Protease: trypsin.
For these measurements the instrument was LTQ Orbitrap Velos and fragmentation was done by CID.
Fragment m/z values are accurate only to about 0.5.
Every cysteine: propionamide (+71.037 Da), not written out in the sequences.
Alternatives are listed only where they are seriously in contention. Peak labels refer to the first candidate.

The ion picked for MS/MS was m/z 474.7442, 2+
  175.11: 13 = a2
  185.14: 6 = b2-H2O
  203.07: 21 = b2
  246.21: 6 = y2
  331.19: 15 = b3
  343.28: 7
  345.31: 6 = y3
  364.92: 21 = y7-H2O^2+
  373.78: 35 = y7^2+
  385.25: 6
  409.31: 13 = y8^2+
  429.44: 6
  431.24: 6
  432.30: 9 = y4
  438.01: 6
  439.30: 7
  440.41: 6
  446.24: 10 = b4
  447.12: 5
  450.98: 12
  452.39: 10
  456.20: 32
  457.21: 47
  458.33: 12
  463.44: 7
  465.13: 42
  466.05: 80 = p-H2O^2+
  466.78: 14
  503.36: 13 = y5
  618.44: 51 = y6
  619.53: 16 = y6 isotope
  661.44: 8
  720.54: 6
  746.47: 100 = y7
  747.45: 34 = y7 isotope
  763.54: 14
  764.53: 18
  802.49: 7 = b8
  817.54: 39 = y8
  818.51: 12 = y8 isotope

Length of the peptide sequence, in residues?
Residue count: 9.

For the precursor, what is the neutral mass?
947.474 Da, which is the difference m/z − 1.00728 multiplied by 2.

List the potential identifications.
MAQDASVVK, confident, 99%